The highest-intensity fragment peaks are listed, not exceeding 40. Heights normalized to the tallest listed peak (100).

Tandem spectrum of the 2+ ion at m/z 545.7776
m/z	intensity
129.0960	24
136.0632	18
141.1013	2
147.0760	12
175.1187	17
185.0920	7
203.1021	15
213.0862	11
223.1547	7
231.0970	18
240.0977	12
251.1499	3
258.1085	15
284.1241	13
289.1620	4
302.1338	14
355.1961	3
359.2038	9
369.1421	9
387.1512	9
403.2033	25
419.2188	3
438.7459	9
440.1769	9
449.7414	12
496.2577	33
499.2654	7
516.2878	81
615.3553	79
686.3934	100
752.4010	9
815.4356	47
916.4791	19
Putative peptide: SSTEAVLNNR (almost certain)
Bonds covered: 8 of 9
Termini: one end was not made by the enzyme
Order taken from the database: none
Matched peaks:
a2+: 147.0760
y1+: 175.1187
int TE-CO: 203.1021
int TE-H2O: 213.0862
int TE: 231.0970
b3-H2O+: 258.1085
int TEA-H2O: 284.1241
y2+: 289.1620
int TEA: 302.1338
b4-H2O+: 387.1512
y3+: 403.2033
y8-H2O++: 449.7414
y4-NH3+: 499.2654
y4+: 516.2878
y5+: 615.3553
y6+: 686.3934
y7+: 815.4356
y8+: 916.4791

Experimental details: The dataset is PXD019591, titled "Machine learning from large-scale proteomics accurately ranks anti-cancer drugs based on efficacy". Sample source (organism): Homo sapiens. Recorded for this sample: material: cancer cell line. Protein digestion was performed with trypsin. The measurements were made on Q Exactive Plus.